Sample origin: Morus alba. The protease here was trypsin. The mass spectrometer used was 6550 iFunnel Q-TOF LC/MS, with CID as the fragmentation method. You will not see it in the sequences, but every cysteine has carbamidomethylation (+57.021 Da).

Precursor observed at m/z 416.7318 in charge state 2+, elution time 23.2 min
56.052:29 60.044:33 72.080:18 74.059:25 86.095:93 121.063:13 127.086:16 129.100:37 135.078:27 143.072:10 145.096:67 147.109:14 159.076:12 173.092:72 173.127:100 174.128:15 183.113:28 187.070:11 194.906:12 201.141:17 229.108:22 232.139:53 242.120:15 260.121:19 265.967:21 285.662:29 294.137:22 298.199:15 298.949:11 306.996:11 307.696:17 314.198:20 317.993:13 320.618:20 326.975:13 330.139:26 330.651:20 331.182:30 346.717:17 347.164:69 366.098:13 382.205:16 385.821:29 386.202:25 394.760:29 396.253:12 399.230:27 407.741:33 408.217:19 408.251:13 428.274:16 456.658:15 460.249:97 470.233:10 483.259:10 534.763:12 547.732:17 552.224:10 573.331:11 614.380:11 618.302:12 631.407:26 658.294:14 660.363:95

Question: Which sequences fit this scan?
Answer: TASIIDGR 98%

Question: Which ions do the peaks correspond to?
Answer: 232.139 [y2], 347.164 [y3], 460.249 [y4], 573.331 [y5], 660.363 [y6], 173.092 [b2], 260.121 [b3], 330.139 [y3-17], 74.059 [a1], 145.096 [a2], 408.217 [precursor-17(2+)], 60.044 [immonium S], 86.095 [immonium L/I]

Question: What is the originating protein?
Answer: acetylglutamate kinase (L484_014915, W9QZE4, Morus notabilis), residues 326 to 333.

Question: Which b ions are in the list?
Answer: b2 and b3.

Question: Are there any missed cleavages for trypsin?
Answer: None present.